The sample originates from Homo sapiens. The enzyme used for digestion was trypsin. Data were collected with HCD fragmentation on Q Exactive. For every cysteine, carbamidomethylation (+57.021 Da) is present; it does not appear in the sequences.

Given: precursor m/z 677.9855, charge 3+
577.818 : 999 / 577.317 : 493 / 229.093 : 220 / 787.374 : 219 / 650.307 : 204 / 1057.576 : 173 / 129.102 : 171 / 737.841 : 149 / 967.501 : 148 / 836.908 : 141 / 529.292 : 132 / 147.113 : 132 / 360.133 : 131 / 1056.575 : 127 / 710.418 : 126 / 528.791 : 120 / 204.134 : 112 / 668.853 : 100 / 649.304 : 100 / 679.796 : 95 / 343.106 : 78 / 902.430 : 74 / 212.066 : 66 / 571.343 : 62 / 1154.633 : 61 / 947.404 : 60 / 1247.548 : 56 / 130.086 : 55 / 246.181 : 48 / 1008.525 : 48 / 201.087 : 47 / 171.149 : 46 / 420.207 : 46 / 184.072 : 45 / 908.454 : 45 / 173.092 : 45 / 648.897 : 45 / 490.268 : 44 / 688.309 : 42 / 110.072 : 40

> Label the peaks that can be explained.
147.113 is y1 +K, 204.134 is y2 +G, 420.207 is y4 +SE, 947.404 is y8, 1247.548 is y11 +GDK, 688.309 is y12^2 +Q, 737.841 is y13^2 +V, 787.374 is y14^2 +V, 836.908 is y15^2 +V, 902.430 is y16^2 +M, 229.093 is b2 +NN, 360.133 is b3 +M, 129.102 is y1-H2O, 130.086 is y1-NH3, 679.796 is y12-NH3^2, 212.066 is b2-NH3, 343.106 is b3-NH3, 110.072 is imm H

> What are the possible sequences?
  NNMVVVQGDKHQMMSEGK [confident]

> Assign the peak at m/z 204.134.
The peak at m/z 204.134 is the ion y2, which here means the last 2 residues (GK), charge 1+.